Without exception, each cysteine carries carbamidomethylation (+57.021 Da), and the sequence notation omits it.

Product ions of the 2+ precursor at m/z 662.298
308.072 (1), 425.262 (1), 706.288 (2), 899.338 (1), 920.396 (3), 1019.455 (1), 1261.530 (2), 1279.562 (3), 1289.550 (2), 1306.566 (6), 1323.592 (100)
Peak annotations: none
Best candidate: unidentified
Precursor neutral mass: 1322.581 Da

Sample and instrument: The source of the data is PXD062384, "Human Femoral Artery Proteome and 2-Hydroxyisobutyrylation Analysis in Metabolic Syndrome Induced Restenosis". Source organism: Homo sapiens. The peptides come from proteins digested with trypsin. For these measurements the instrument was timsTOF Pro. Note that fragments of known charge are reported as if singly charged.